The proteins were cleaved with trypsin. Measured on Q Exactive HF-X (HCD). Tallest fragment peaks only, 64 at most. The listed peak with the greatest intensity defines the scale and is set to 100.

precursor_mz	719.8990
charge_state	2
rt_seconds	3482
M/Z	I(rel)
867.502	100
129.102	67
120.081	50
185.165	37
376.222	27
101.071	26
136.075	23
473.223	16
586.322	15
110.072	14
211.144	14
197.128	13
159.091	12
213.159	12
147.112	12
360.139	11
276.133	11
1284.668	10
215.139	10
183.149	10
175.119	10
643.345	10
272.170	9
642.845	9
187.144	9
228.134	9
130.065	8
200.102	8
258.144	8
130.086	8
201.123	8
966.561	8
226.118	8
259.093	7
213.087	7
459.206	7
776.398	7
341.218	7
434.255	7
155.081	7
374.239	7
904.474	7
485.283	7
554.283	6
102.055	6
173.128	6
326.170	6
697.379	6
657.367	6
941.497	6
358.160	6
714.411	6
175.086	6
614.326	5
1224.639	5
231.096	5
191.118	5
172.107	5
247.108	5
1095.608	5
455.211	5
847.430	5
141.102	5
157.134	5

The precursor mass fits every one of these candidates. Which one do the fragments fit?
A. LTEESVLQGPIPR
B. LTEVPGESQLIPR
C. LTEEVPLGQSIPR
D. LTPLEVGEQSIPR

C (LTEEVPLGQSIPR). In terms of matched b and y ions, the counts are 7 for A, 5 for B, 10 for C and 4 for D.

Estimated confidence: firm, 99%
Fragment annotation: 101.07 = imm Q, 102.06 = imm E, 175.12 = y(1)+, 187.14 = a(2)+, 197.13 = b(2)-H2O+, 215.14 = b(2)+, 272.17 = y(2)+, 326.17 = b(3)-H2O+, 358.16 = EEV internal, 360.14 = TEE internal, 434.26 = y(8)++, 455.21 = b(4)-H2O+, 459.21 = TEEV internal, 473.22 = b(4)+, 554.28 = b(5)-H2O+, 657.37 = y(6)+, 867.50 = y(8)+, 966.56 = y(9)+, 1095.61 = y(10)+, 1224.64 = y(11)+